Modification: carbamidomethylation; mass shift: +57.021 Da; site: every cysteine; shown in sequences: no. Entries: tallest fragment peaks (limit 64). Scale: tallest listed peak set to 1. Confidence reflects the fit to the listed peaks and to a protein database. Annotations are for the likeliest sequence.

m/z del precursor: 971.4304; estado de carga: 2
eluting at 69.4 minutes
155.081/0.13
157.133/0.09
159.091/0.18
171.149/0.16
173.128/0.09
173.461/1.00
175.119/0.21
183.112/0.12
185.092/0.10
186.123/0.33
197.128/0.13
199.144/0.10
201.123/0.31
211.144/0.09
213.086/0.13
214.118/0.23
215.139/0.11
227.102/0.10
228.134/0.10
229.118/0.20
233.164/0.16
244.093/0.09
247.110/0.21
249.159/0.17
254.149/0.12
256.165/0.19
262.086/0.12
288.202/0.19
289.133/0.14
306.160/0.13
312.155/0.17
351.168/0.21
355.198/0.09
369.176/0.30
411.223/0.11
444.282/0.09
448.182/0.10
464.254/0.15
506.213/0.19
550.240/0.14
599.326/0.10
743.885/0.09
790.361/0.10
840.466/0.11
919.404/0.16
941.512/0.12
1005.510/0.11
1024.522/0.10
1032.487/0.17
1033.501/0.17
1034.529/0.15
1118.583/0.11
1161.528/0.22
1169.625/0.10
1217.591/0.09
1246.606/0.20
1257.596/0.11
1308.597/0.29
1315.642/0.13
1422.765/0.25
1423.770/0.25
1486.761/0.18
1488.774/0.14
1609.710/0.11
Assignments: 175.119 y1 +R | 506.213 y4 +GCN | 790.361 y7 +NGI | 919.404 y8 +E | 1032.487 y9 +L | 1161.528 y10 +E | 1308.597 y11 +F | 306.160 a2 | 159.091 imm. W
Sequences that fit:
1. WFDNAFELENGIGCNR | 90%
Formula: C85H120N24O27S | Mass error: -0.7 ppm | Bond coverage: 7 of 15 | Measured neutral mass: 1940.846 Da | Order not fixed by the main ion series: W1-A5, N10-I12, G13-N15

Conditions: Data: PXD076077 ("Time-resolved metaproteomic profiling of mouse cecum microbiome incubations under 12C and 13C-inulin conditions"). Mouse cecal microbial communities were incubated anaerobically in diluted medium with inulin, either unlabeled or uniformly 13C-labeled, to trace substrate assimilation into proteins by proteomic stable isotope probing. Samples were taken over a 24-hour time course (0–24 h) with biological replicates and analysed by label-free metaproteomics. The enzyme used for digestion was trypsin. The instrument was Orbitrap Fusion, and the fragmentation method was HCD.